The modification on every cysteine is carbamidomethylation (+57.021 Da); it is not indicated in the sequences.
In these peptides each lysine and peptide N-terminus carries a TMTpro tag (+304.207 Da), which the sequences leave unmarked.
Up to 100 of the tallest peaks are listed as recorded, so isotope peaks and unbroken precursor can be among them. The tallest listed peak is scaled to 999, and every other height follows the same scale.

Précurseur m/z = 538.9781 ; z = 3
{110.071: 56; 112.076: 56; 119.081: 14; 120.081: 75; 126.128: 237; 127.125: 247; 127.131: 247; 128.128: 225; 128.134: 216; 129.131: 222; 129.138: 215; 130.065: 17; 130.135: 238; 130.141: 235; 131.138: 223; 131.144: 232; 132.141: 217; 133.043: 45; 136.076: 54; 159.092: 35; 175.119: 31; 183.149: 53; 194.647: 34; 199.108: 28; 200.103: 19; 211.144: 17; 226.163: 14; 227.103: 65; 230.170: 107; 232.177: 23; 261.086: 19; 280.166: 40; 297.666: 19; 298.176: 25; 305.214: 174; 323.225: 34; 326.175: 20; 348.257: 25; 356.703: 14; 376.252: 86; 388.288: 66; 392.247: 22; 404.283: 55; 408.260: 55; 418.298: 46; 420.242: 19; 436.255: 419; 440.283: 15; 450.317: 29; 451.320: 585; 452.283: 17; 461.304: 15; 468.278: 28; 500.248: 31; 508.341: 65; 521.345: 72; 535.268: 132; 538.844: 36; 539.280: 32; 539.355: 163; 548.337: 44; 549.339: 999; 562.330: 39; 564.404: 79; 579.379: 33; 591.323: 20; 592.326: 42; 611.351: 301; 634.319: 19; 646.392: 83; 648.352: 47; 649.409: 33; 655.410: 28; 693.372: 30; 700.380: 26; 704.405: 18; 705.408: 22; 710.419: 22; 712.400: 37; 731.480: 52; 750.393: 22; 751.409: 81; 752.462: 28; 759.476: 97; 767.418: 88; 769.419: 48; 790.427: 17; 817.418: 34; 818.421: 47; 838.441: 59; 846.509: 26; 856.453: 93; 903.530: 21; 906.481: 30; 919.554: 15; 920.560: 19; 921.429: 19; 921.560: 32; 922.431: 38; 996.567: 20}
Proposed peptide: MLPISGTCK (0.99)
Mods: only the fixed ones
Elemental formula: C58[13C]14H125N13[15N]4O19S2
Calculated mass: 1613.9130 Da
Share of listed intensity explained: 71%
Protein's organism: Mus musculus
Order not shown by the fragments: none
Fragment assignments: 126.13: reporter, 127.13: reporter, 127.13: reporter, 128.13: reporter, 128.13: reporter, 129.13: reporter, 129.14: reporter, 130.14: reporter, 130.14: reporter, 131.14: reporter, 131.14: reporter, 132.14: reporter, 133.04: imm(C(cam)), 183.15: int(LP-CO), 211.14: int(LP), 226.16: y1++, 280.17: int(PIS-H2O), 297.67: y2-NH3++, 298.18: int(PIS), 305.21: intact tag, 356.70: y3++, 408.26: a1+, 436.26: b1+, 451.32: y1+, 521.35: a2+, 549.34: b2+, 611.35: y2+, 646.39: b3+, 712.40: y3+, 731.48: a4+, 751.41: y4-H2O+, 759.48: b4+, 769.42: y4+, 838.44: y5-H2O+, 846.51: b5+, 856.45: y5+, 903.53: b6+

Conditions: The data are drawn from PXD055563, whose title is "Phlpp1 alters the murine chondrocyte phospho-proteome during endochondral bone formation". The specimen is from Mus musculus. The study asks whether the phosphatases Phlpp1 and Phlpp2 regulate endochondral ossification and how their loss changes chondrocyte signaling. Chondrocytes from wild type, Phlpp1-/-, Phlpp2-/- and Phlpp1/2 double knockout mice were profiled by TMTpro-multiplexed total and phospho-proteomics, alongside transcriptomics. Experimental condition: material: chondrocytes; extract: total protein (unenriched); fraction: 08. Protease: trypsin. Acquisition instrument: Orbitrap Fusion Lumos.